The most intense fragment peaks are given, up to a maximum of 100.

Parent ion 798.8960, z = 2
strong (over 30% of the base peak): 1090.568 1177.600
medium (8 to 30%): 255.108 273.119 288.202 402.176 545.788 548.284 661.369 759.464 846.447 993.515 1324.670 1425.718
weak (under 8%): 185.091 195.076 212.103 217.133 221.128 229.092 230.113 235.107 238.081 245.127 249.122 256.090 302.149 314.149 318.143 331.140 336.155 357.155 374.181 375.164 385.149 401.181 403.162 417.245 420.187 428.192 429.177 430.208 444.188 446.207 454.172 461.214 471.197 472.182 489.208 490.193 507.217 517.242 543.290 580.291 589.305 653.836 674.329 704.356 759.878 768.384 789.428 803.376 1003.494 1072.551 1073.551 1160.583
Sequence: [Carbamyl]-QTFSPFGQIMEIR (confidence 0.99)
Modifications: carbamylation on the N-terminus | Molecular formula: C71H109N19O21S | Calculated mass: 1595.7766 Da | Explained intensity: 83% | Cleavages seen: 11 of 12 | Observed mass: 1595.777 Da | Stretches of unproven order: I12-R13
Peak annotations: 185.091 (int. SP), 221.128 (int. TF-CO), 235.107 (int. FS), 245.127 (a2), 249.122 (int. TF), 255.108 (b2-H2O), 256.090 (b2-NH3), 273.119 (b2), 288.202 (y2), 302.149 (int. PFG), 318.143 (int. TFS-H2O), 336.155 (int. TFS), 402.176 (b3-H2O), 403.162 (b3-NH3), 417.245 (y3), 420.187 (b3), 430.208 (int. PFGQ), 489.208 (b4-H2O), 490.193 (b4-NH3), 507.217 (b4), 543.290 (int. PFGQI), 545.788 (y9²⁺), 548.284 (y4), 589.305 (y10²⁺), 653.836 (y11-H2O²⁺), 661.369 (y5), 674.329 (int. PFGQIM), 704.356 (y12-H2O²⁺), 789.428 (y6), 846.447 (y7), 993.515 (y8), 1072.551 (y9-H2O), 1073.551 (y9-NH3), 1090.568 (y9), 1160.583 (y10-NH3), 1177.600 (y10), 1324.670 (y11), 1425.718 (y12)

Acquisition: Sample origin: Homo sapiens. For digestion, trypsin was used. Fragmentation was carried out by HCD.